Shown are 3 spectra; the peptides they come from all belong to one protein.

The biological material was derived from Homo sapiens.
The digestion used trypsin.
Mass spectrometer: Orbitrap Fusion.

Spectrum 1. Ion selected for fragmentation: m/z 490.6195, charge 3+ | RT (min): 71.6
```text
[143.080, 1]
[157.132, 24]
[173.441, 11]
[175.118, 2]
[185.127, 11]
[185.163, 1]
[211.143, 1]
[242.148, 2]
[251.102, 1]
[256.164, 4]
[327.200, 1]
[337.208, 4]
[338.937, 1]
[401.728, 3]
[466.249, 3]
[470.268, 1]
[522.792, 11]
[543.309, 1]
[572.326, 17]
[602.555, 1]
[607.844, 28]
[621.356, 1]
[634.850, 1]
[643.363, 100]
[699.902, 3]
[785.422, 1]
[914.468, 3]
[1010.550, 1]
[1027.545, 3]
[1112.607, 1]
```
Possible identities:
- ALAAVLEELRQTR - 99%
Ions assigned: y11^2+ at 643.36, y10^2+ at 607.84, a2 at 157.13, y9^2+ at 572.33, y8^2+ at 522.79, b2 at 185.13, b3 at 256.16, y5^2+ at 337.21, y7-NH3 at 914.47, y7^2+ at 466.25, y8-NH3 at 1027.55, y6^2+ at 401.73, y12^2+ at 699.90, y1 at 175.12, internal AAV at 242.15, y6-NH3 at 785.42, internal AA at 143.08, y11-NH3^2+ at 634.85, b4 at 327.20

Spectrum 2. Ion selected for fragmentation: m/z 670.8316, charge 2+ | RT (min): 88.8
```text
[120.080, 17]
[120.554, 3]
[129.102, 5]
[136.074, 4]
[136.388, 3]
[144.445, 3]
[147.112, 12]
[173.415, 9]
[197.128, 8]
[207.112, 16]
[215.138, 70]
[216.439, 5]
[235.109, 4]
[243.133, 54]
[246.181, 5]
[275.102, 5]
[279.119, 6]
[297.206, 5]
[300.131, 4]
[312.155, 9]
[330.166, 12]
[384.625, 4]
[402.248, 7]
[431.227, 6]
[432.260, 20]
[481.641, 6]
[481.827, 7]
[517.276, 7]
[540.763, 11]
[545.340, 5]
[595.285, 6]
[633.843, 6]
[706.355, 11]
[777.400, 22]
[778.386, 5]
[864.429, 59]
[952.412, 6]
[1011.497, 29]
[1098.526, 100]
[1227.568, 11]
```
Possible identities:
- LESFSAC[+58.0055]IWVK - 99%
Ions assigned: y9 at 1098.53, a2 at 215.14, y7 at 864.43, b2 at 243.13, y8 at 1011.50, y6 at 777.40, y3 at 432.26, immonium F at 120.08, internal SF-CO at 207.11, y1 at 147.11, b3 at 330.17, y5 at 706.36, y9-H2O^2+ at 540.76, y10 at 1227.57, b3-H2O at 312.16, y4 at 545.34, y1-H2O at 129.10, y2 at 246.18, internal SF at 235.11

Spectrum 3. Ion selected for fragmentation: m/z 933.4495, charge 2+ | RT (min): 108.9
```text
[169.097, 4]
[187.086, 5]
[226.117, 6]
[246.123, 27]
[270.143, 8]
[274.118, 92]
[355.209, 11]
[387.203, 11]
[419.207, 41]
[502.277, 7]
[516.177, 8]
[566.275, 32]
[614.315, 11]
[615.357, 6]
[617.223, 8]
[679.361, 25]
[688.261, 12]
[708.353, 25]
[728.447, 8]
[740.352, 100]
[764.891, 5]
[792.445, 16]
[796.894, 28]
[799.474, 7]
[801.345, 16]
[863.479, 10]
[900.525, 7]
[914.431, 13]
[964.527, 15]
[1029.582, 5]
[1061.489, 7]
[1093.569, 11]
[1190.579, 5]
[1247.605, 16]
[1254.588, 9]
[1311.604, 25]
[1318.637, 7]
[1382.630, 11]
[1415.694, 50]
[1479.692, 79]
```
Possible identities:
- SWLPAGC[+58.0055]ETAILFPM[+15.9949]R - 99%
Ions assigned: y13^2+ at 740.35, b2 at 274.12, y13 at 1479.69, y13-CH4SO at 1415.69, y3 at 419.21, y4 at 566.28, y14^2+ at 796.89, a2 at 246.12, y5 at 679.36, y13-CH4SO^2+ at 708.35, y11 at 1311.60, y6 at 792.45, y11-CH4SO at 1247.61, y8 at 964.53, y3-CH4SO at 355.21, b3 at 387.20, y9 at 1093.57, y12 at 1382.63, y7 at 863.48, y10 at 1254.59, internal PAGC[+58.0055]E at 516.18, y6-CH4SO at 728.45, internal PAGC[+58.0055]ET at 617.22, y12-CH4SO at 1318.64, y4-CH4SO at 502.28, y8-CH4SO at 900.53, internal PAG at 226.12, y5-CH4SO at 615.36, y14-CH4SO^2+ at 764.89, y10-CH4SO at 1190.58, internal PA at 169.10

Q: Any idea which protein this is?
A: Pentraxin-related protein PTX3 (PTX3, P26022).

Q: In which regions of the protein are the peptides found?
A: ALAAVLEELRQTR (148-160), SWLPAGCETAILFPMR (173-188), LESFSACIWVK (204-214).

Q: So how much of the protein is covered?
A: 40 of 381 residues, which is 10%.